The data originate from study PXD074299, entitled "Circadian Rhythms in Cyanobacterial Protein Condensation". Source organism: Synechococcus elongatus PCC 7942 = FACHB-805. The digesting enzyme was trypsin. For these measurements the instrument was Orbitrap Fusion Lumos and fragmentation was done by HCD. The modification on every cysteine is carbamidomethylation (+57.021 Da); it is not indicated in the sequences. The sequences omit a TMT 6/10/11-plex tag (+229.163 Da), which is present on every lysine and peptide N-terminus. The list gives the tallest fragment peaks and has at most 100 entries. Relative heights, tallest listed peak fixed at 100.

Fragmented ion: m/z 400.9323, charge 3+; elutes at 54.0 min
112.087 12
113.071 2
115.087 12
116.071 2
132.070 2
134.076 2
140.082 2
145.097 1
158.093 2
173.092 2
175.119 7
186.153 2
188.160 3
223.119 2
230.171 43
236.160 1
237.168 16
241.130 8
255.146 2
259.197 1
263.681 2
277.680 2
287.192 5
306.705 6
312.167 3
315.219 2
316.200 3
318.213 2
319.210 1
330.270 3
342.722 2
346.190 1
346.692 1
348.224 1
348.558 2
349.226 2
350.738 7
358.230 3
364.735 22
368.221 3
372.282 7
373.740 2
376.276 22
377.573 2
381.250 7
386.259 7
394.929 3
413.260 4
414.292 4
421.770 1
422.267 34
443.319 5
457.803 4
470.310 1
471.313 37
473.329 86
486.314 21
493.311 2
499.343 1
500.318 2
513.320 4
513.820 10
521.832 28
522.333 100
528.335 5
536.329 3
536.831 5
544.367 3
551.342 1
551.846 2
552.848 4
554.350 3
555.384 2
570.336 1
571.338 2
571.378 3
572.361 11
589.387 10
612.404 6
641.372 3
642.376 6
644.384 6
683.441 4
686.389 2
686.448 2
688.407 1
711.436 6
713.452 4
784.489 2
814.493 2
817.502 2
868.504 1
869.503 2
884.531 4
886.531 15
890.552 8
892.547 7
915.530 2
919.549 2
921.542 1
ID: GLATRPK (prob. 98%)
Modified residues: only the fixed ones
Calculated mass: 1199.7756 Da
Error: -0.4 ppm
Bonds covered: 5 of 6
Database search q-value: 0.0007
Source protein: Bicarbonate transport ATP-binding protein CmpC (cmpC, Q55107)
Organism: Synechococcus elongatus
Order not shown by the fragments: L2-A3
Ion assignments:
mz,ion
376.276,y1
473.329,y2
237.168,y2^2+
315.219,y3^2+
457.803,y6^2+
287.192,b1
471.313,b3
572.361,b4
364.735,b5^2+
413.260,b6^2+
612.404,y3-17
306.705,y3-17^2+
713.452,y4-17
784.489,y5-17
554.350,b4-18
711.436,b5-17
259.197,a1
372.282,a2
443.319,a3
544.367,a4
394.929,p-18^3+
112.087,imm(R-17)
230.171,cleaved tag